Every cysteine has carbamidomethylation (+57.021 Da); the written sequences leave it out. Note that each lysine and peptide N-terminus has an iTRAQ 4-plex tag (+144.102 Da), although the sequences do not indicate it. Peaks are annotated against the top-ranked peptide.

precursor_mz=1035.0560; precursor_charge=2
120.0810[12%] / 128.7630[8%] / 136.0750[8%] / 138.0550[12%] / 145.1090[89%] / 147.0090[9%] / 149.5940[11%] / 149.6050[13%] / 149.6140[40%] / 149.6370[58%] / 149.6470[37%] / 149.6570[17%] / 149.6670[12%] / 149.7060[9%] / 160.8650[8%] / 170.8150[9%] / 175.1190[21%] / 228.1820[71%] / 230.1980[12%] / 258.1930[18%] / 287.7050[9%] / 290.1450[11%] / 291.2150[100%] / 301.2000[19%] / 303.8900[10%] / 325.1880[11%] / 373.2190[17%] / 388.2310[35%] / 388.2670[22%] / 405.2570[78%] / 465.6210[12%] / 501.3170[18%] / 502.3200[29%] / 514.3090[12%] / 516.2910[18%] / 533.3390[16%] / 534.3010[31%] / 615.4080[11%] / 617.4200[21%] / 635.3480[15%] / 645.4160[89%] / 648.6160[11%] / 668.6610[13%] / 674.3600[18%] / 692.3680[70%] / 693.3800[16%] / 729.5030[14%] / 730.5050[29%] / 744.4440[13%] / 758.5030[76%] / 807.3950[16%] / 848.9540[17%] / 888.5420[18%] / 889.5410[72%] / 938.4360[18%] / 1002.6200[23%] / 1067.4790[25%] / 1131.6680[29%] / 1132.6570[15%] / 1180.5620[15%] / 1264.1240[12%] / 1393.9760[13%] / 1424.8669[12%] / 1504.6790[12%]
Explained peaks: 145.1090 = intact tag; 230.1980 = a1; 258.1930 = b1; 291.2150 = y1; 373.2190 = b2; 388.2310 = y2-NH3; 405.2570 = y2; 501.3170 = int DKL; 516.2910 = y3-H2O; 534.3010 = y3; 617.4200 = a3; 635.3480 = y4; 645.4160 = b3; 674.3600 = y5-H2O; 692.3680 = y5; 730.5050 = a4; 758.5030 = b4; 807.3950 = y6; 889.5410 = b5; 938.4360 = y7; 1002.6200 = b6; 1067.4790 = y8; 1131.6680 = b7; 1180.5620 = y9
Leading candidate: IDKLMIEMDGTENK, 99%
Molecular formula: C80[13C]9H153N20[15N]3O28S2; Theoretical neutral mass: 2068.0910 Da; Mass error: +3.1 ppm; Explained intensity: 58%; Cleavages seen: 13 of 13; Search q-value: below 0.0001; Observed mass: 2068.097 Da; Residues whose order the peaks leave open: none

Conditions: The sample material stems from Mus musculus. Experimental condition: material: sperm; itraq mix: Cmtm4 knockout and wild type. Enzyme used for proteolysis: trypsin. Data were collected on Q Exactive.